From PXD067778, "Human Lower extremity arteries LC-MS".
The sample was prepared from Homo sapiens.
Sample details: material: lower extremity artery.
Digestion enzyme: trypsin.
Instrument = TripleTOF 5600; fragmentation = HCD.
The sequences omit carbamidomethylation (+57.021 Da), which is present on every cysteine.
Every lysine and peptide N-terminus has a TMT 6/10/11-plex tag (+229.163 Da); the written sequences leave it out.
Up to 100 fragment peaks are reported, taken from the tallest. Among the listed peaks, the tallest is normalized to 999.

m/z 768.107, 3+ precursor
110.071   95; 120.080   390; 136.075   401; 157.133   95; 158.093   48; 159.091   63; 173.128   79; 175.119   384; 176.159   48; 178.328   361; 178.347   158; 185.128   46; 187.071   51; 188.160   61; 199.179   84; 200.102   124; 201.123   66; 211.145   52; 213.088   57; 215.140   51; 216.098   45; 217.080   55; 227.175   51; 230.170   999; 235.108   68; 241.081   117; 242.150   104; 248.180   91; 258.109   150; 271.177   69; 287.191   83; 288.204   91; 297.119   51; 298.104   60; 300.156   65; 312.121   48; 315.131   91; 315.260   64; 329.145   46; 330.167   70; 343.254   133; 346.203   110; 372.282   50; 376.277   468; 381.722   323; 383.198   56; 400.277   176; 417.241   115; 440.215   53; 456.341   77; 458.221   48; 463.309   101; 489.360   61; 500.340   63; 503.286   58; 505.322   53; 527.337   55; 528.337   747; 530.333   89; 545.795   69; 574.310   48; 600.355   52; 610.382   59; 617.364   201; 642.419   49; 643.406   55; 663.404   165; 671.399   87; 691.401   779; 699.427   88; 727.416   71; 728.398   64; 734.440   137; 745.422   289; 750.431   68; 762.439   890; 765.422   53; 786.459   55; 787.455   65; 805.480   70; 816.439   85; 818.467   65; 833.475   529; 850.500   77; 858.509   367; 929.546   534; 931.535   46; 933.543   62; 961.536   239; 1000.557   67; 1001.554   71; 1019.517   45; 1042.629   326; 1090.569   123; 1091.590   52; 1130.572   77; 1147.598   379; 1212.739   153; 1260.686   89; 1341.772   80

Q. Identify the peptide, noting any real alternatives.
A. GLQYAAQEGLLALQSELLR (firm, 99%)

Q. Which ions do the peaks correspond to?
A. 175.12 y1, 288.20 y2, 530.33 y4, 617.36 y5, 745.42 y6, 858.51 y7, 929.55 y8, 1042.63 y9, 1212.74 y11, 1341.77 y12, 671.40 y12^2, 287.19 b1, 400.28 b2, 528.34 b3, 691.40 b4, 762.44 b5, 833.48 b6, 961.54 b7, 1090.57 b8, 1147.60 b9, 1260.69 b10, 158.09 y1-NH3, 271.18 y2-NH3, 727.42 y6-H2O, 728.40 y6-NH3, 1130.57 b9-NH3, 372.28 a2, 500.34 a3, 663.40 a4, 734.44 a5, 805.48 a6, 933.54 a7, 157.13 LA-CO internal, 185.13 LA internal, 187.07 EG internal, 199.18 LL-CO internal, 200.10 AQ internal, 216.10 QS internal, 227.18 LL internal, 235.11 YA internal, 242.15 LQ internal, 258.11 QE internal, 297.12 QEG-H2O internal, 300.16 EGL internal, 315.13 QEG internal, 329.15 AQE internal, 330.17 SEL internal, 136.08 Y immonium, 230.17 tag ion

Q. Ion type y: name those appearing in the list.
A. y1, y2, y4, y5, y6, y7, y8, y9, y11 and y12.

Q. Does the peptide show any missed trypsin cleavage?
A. None were missed.

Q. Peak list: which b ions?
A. b1, b2, b3, b4, b5, b6, b7, b8, b9 and b10.